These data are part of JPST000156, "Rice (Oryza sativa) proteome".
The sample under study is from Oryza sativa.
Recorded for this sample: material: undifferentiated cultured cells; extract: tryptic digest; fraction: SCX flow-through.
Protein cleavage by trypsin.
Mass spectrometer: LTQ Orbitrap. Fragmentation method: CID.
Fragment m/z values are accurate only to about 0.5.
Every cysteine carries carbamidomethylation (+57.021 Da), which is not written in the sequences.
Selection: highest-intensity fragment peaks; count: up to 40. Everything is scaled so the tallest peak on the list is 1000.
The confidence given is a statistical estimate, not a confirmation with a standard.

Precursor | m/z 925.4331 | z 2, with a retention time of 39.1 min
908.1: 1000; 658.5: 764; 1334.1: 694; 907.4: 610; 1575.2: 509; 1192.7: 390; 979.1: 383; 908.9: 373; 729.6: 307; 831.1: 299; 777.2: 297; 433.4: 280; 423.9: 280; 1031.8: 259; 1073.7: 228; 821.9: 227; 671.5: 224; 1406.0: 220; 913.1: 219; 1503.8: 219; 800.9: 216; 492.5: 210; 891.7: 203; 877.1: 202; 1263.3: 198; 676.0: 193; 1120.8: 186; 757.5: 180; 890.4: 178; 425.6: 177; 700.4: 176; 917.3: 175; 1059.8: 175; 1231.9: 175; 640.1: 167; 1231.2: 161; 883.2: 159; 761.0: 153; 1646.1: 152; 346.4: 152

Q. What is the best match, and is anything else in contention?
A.
1. (ac)-M(ox)EGGGEGTTTAAAAAAVAAGK [99%]

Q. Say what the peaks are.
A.
658.5: y8
1192.7: b13
729.6: y9
831.1: y20 2+
777.2: b8
433.4: b4
1073.7: y13
757.5: y19-H2O 2+
1231.9: y15
346.4: y4

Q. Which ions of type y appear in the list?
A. y4, y8, y9, y13, y15 and y20.

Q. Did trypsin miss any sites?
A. No missed sites.

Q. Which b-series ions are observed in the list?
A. b4, b8 and b13.